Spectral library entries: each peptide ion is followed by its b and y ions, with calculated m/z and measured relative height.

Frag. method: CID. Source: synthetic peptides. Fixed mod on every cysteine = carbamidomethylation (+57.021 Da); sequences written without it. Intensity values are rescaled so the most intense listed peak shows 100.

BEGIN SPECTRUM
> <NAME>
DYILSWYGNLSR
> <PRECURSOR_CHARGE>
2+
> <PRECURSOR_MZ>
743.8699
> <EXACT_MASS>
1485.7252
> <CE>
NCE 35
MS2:
262.151 | 13 (y_2); 279.098 | 23 (b_2); 355.185 | 1 (y_6^2); 375.235 | 7 (y_3); 392.182 | 47 (b_3);
448.225 | 1 (y_7^2); 489.278 | 17 (y_4); 491.741 | 1 (y_8^2); 505.266 | 27 (b_4); 546.299 | 71 (y_5);
548.283 | 3 (y_9^2); 592.298 | 24 (b_5); 604.825 | 27 (y_10^2); 686.356 | 1 (y_11^2); 709.363 | 74 (y_6);
778.377 | 17 (b_6); 895.442 | 52 (y_7); 941.440 | 34 (b_7); 982.474 | 100 (y_8); 998.462 | 9 (b_8);
1095.558 | 56 (y_9); 1112.505 | 7 (b_9); 1208.642 | 8 (y_10); 1225.589 | 23 (b_10); 1312.621 | 9 (b_11)
END SPECTRUM

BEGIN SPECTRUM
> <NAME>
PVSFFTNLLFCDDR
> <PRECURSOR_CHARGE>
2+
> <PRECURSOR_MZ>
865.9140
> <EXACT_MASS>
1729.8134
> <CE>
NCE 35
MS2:
284.160 | 3 (b_3); 290.146 | 8 (y_2); 405.173 | 6 (y_3); 431.229 | 6 (b_4); 526.745 | 1 (y_8^2);
565.203 | 40 (y_4); 577.269 | 1 (y_9^2); 578.297 | 9 (b_5); 650.803 | 2 (y_10^2); 679.345 | 6 (b_6);
712.272 | 100 (y_5); 724.337 | 1 (y_11^2); 767.853 | 3 (y_12^2); 793.388 | 5 (b_7); 817.388 | 1 (y_13^2);
825.356 | 72 (y_6); 906.472 | 17 (b_8); 938.440 | 25 (y_7); 1019.556 | 21 (b_9); 1052.483 | 35 (y_8);
1153.531 | 64 (y_9); 1166.625 | 13 (b_10); 1300.599 | 40 (y_10); 1326.655 | 4 (b_11); 1441.682 | 9 (b_12);
1447.667 | 15 (y_11); 1534.699 | 44 (y_12); 1556.709 | 5 (b_13); 1633.768 | 1 (y_13)
END SPECTRUM

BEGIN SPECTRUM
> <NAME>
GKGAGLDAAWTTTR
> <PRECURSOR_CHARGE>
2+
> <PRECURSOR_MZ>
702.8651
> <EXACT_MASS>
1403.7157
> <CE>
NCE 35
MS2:
243.145 | 3 (b_3); 276.167 | 6 (y_2); 300.161 | 3 (b_7^2); 314.182 | 10 (b_4); 371.198 | 7 (b_9^2);
371.204 | 7 (b_5); 377.214 | 12 (y_3); 461.225 | 4 (y_8^2); 464.238 | 2 (b_10^2); 478.262 | 43 (y_4);
484.288 | 24 (b_6); 546.278 | 9 (y_10^2); 565.285 | 4 (b_12^2); 599.315 | 48 (b_7); 664.341 | 53 (y_5);
670.352 | 59 (b_8); 674.354 | 75 (y_13^2); 735.378 | 49 (y_6); 741.389 | 20 (b_9); 806.416 | 94 (y_7);
921.442 | 100 (y_8); 927.468 | 19 (b_10); 1028.516 | 6 (b_11); 1034.526 | 25 (y_9); 1091.548 | 62 (y_10);
1129.564 | 3 (b_12); 1162.585 | 18 (y_11); 1219.607 | 73 (y_12); 1230.611 | 6 (b_13); 1347.702 | 1 (y_13)
END SPECTRUM

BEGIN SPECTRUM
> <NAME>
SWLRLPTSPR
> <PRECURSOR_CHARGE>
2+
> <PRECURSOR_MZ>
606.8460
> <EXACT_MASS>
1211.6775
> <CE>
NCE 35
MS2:
175.119 | 3 (y_1); 272.172 | 11 (y_2); 274.119 | 34 (b_2); 279.156 | 1 (y_5^2); 335.698 | 1 (y_6^2);
359.204 | 5 (y_3); 377.224 | 1 (b_6^2); 387.203 | 7 (b_3); 413.748 | 7 (y_7^2); 427.748 | 1 (b_7^2);
460.251 | 6 (y_4); 470.290 | 10 (y_8^2); 471.264 | 4 (b_8^2); 519.790 | 2 (b_9^2); 543.304 | 42 (b_4);
557.304 | 100 (y_5); 563.330 | 9 (y_9^2); 656.388 | 21 (b_5); 670.388 | 69 (y_6); 753.441 | 2 (b_6);
826.489 | 5 (y_7); 854.488 | 12 (b_7); 939.573 | 1 (y_8); 941.520 | 38 (b_8); 1038.573 | 7 (b_9)
END SPECTRUM

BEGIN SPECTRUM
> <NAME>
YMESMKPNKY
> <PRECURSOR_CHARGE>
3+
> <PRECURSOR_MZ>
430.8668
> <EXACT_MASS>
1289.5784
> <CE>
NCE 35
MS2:
182.081 | 6 (y_1); 261.140 | 2 (y_4^2); 295.111 | 11 (b_2); 310.176 | 1 (y_2); 325.187 | 2 (y_5^2);
385.664 | 1 (b_6^2); 390.707 | 2 (y_6^2); 424.154 | 3 (b_3); 424.219 | 3 (y_3); 434.191 | 1 (b_7^2);
434.223 | 1 (y_7^2); 498.745 | 100 (y_8^2); 511.186 | 1 (b_4); 521.272 | 7 (y_4); 555.260 | 5 (b_9^2);
564.265 | 32 (y_9^2); 642.226 | 1 (b_5); 649.367 | 1 (y_5); 770.321 | 1 (b_6); 780.407 | 1 (y_6);
867.374 | 1 (b_7); 867.439 | 1 (y_7); 981.417 | 1 (b_8); 996.482 | 1 (y_8)
END SPECTRUM

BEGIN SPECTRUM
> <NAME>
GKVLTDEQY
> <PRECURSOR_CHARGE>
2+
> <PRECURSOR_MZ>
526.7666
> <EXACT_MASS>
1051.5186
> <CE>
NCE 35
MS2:
182.081 | 33 (y_1); 186.124 | 12 (b_2); 250.166 | 1 (b_5^2); 285.192 | 6 (b_3); 307.679 | 1 (b_6^2);
310.140 | 12 (y_2); 372.200 | 1 (b_7^2); 398.276 | 97 (b_4); 436.230 | 17 (b_8^2); 439.182 | 9 (y_3);
498.256 | 1 (y_8^2); 499.324 | 42 (b_5); 554.209 | 19 (y_4); 614.351 | 21 (b_6); 655.257 | 77 (y_5);
743.393 | 19 (b_7); 768.341 | 12 (y_6); 867.409 | 17 (y_7); 871.452 | 100 (b_8)
END SPECTRUM

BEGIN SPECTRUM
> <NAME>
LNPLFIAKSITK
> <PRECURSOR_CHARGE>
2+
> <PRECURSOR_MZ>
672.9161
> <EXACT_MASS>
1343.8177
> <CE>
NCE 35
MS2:
228.134 | 3 (b_2); 248.160 | 2 (y_2); 324.208 | 1 (y_6^2); 325.187 | 2 (b_3); 361.245 | 1 (y_3);
438.271 | 2 (b_4); 448.277 | 7 (y_4); 449.281 | 2 (b_8^2); 454.284 | 3 (y_8^2); 492.797 | 1 (b_9^2);
510.826 | 1 (y_9^2); 549.340 | 1 (b_10^2); 559.353 | 100 (y_10^2); 576.372 | 4 (y_5); 585.340 | 3 (b_5);
599.863 | 1 (b_11^2); 616.374 | 9 (y_11^2); 647.409 | 9 (y_6); 698.424 | 2 (b_6); 760.493 | 12 (y_7);
769.461 | 2 (b_7); 897.556 | 1 (b_8); 907.561 | 18 (y_8); 984.588 | 1 (b_9); 1020.645 | 2 (y_9);
1097.672 | 1 (b_10); 1117.698 | 14 (y_10); 1198.719 | 1 (b_11); 1231.741 | 1 (y_11)
END SPECTRUM

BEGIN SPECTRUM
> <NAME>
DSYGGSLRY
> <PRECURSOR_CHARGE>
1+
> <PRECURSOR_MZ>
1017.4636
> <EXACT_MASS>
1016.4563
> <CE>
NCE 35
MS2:
338.182 | 1 (y_2); 366.130 | 1 (b_3); 423.151 | 1 (b_4); 451.266 | 1 (y_3); 480.173 | 1 (b_5);
538.298 | 1 (y_4); 567.205 | 1 (b_6); 595.320 | 1 (y_5); 652.341 | 2 (y_6); 680.289 | 1 (b_7);
815.405 | 2 (y_7); 836.390 | 8 (b_8); 902.437 | 100 (y_8)
END SPECTRUM

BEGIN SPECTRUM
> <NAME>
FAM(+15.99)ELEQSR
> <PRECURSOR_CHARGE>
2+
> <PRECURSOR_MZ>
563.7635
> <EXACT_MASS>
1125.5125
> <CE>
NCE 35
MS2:
175.119 | 3 (y_1); 219.113 | 11 (b_2); 260.130 | 1 (y_4^2); 262.151 | 20 (y_2); 316.672 | 1 (y_5^2);
366.148 | 22 (b_3); 390.210 | 47 (y_3); 454.711 | 98 (y_7^2); 490.229 | 19 (y_8^2); 495.191 | 24 (b_4);
519.252 | 100 (y_4); 608.275 | 37 (b_5); 632.336 | 53 (y_5); 737.317 | 19 (b_6); 761.379 | 78 (y_6);
865.376 | 14 (b_7); 908.414 | 41 (y_7); 952.408 | 6 (b_8); 979.451 | 5 (y_8)
END SPECTRUM

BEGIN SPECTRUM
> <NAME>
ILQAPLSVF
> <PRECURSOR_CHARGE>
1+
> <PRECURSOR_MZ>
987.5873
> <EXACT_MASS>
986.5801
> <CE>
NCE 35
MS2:
352.187 | 1 (y_3); 355.234 | 1 (b_3); 426.271 | 2 (b_4); 465.271 | 1 (y_4); 523.324 | 6 (b_5);
562.324 | 46 (y_5); 633.361 | 14 (y_6); 636.408 | 8 (b_6); 723.440 | 12 (b_7); 761.419 | 7 (y_7);
822.508 | 100 (b_8); 874.503 | 1 (y_8)
END SPECTRUM